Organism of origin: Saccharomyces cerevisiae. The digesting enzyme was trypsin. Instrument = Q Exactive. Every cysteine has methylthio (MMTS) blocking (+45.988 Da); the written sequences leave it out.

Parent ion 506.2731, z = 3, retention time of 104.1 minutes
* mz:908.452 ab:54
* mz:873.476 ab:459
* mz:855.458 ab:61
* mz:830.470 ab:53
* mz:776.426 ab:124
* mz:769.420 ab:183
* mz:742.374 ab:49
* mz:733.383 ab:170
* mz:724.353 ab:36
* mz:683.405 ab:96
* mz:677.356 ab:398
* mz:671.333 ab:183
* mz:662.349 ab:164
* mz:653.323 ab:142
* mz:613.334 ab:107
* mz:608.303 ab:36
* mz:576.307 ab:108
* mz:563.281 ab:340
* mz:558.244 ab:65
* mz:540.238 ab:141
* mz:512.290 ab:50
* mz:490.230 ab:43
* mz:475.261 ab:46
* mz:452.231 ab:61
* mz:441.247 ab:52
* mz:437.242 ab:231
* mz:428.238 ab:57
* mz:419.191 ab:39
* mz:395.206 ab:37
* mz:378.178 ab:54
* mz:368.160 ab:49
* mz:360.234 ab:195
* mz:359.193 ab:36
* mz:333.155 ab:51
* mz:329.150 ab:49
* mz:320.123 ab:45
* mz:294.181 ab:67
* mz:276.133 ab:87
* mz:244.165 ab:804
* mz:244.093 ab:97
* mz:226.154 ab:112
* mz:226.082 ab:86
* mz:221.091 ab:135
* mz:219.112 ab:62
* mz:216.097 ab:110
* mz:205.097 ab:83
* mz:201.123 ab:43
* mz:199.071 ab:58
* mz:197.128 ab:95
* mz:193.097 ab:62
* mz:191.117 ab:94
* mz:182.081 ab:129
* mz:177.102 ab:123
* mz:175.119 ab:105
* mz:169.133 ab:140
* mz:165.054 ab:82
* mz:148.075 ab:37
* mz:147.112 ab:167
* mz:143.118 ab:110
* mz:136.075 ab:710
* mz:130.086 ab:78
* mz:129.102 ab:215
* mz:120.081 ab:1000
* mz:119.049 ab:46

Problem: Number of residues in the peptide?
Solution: Length: 14 residues.

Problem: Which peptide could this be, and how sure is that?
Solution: ENAKDIIAVGFDPK
Est. probability: 99%

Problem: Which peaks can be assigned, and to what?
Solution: y1 (147.112), y2 (244.165), y3 (359.193), y5 (563.281), y6 (662.349), y7 (733.383), b2 (244.093), b5 (558.244), b6 (671.333), b8 (855.458), y1-H2O (129.102), y1-NH3 (130.086), y2-H2O (226.154), b2-H2O (226.082), b5-H2O (540.238), b6-H2O (653.323), a2 (216.097), GF-CO internal (177.102), GF internal (205.097), GFD internal (320.123), VGFD internal (419.191), F immonium (120.081)
Further peaks fit a co-eluting peptide: YGFAGFPVTTDGKR, charge 3, m/z 505.92; its peaks: y1 (175.119), b2 (221.091), y3 (360.234), b3 (368.160), y4 (475.261), y5 (576.307), y6 (677.356), y7 (776.426), y8 (873.476)